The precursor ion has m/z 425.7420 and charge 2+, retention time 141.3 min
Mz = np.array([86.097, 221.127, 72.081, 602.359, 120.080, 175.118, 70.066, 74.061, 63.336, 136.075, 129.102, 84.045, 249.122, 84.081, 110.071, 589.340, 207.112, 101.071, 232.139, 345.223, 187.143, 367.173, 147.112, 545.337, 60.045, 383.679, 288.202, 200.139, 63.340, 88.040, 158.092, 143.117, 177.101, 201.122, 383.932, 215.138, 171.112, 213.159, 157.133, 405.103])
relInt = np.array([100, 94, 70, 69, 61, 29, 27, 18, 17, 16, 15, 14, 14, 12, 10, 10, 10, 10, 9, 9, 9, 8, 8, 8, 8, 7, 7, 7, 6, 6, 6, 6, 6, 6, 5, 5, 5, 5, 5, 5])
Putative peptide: TFGSLLGR (secure, 99%)
Modified residues: none | Precursor error: -1.6 ppm | Backbone bonds with an ion: 5 of 7
Labelled peaks: 175.12 -> y1, 232.14 -> y2, 345.22 -> y3, 545.34 -> y5, 602.36 -> y6, 249.12 -> b2, 158.09 -> y1-NH3, 74.06 -> a1, 221.13 -> a2, 143.12 -> internal LG-CO, 171.11 -> internal LG, 201.12 -> internal SL, 60.05 -> imm. S, 86.10 -> imm. L/I, 120.08 -> imm. F

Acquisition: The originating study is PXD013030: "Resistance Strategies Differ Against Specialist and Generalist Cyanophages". Recorded for this sample: organism: Synechococcus; treatment: cyanophage infection. The proteins had been digested by trypsin. Instrument: Q Exactive (fragmentation by HCD).